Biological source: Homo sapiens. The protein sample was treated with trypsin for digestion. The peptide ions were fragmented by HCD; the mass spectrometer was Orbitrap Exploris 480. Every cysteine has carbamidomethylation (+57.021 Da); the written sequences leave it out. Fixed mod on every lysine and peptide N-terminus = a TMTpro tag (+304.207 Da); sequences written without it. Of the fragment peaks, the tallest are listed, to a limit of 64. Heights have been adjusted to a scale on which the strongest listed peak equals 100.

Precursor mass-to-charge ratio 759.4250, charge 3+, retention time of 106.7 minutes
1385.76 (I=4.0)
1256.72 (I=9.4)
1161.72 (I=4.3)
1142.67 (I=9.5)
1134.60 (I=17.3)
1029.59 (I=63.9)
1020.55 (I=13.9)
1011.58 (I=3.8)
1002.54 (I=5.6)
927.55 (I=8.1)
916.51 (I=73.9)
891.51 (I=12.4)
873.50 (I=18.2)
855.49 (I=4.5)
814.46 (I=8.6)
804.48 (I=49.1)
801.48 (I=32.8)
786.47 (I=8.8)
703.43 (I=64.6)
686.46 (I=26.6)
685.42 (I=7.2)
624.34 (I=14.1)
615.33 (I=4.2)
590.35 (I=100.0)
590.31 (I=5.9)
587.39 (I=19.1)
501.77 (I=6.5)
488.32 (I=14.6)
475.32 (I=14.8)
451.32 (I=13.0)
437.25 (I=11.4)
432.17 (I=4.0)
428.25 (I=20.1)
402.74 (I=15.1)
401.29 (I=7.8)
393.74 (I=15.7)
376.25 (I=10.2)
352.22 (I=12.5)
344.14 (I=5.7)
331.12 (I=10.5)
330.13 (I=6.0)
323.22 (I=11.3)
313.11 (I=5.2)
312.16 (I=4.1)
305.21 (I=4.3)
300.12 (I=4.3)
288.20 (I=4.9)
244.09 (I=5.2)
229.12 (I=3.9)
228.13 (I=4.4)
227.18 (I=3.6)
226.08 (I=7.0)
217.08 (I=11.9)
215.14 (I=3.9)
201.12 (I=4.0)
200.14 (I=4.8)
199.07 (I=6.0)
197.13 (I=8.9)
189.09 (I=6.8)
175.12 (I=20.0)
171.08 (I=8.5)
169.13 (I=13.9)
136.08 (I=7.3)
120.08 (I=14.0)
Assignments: 175.12 (y1) | 288.20 (y2) | 401.29 (y3) | 488.32 (y4) | 587.39 (y5) | 686.46 (y6) | 801.48 (y7) | 916.51 (y8) | 1029.59 (y9) | 1142.67 (y10) | 1256.72 (y11) | 1385.76 (y12) | 376.25 (b1) | 475.32 (b2) | 590.35 (b3) | 703.43 (b4) | 804.48 (b5) | 891.51 (b6) | 1020.55 (b7) | 1134.60 (b8) | 1011.58 (y9-H2O) | 685.42 (b4-H2O) | 786.47 (b5-H2O) | 873.50 (b6-H2O) | 1002.54 (b7-H2O) | 171.08 (int(TS-H2O)) | 189.09 (int(TS)) | 197.13 (int(IT-H2O)) | 199.07 (int(SE-H2O)) | 200.14 (int(NL-CO)) | 201.12 (int(SL)) | 215.14 (int(IT)) | 217.08 (int(SE)) | 226.08 (int(EN-H2O)) | 227.18 (int(LI)) | 228.13 (int(NL)) | 229.12 (int(N(+0.98)I)) | 244.09 (int(EN)) | 313.11 (int(SEN-H2O)) | 330.13 (int(DDV)) | 331.12 (int(SEN)) | 344.14 (int(IDD)) | 432.17 (int(TSEN)) | 305.21 (cleaved tag)
ID: AVN(+0.98)ITSENLIDDVVSLIR
Match probability: 99%
Not ruled out: nothing close
Modifications: deamidation on N3
Precursor mass error: -2.8 ppm
Explained intensity: 79%
Protein match: Complement component C9 (C9, P02748)
Neutral mass: 2275.253 Da